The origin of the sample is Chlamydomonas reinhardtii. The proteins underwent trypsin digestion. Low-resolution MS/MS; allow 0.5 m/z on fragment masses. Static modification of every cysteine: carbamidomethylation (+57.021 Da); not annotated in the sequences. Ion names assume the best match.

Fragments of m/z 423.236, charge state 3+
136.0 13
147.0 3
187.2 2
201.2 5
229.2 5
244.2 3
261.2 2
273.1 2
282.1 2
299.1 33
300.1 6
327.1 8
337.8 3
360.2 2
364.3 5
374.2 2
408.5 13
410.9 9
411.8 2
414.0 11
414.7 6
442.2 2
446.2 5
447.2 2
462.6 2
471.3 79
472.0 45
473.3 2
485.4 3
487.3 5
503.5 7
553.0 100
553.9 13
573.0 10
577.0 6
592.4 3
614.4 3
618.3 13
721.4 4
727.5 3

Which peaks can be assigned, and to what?
immonium Y = 136.0 | y1 = 147.0 | y2 = 244.2 | a2 = 299.1 | b2 = 327.1 | y6 2+ = 364.3 | y7 2+ = 414.0 | b3 = 442.2 | y8 2+ = 471.3 | y4 = 485.4 | y9 2+ = 553.0 | y5 = 614.4 | y6 = 727.5

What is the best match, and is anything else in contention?
YYDVLEKLPK (prob. 0.99)

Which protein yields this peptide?
NTF2 domain-containing protein (CHLRE_02g092400v5, A0A2K3E1D1), residues 18 to 27.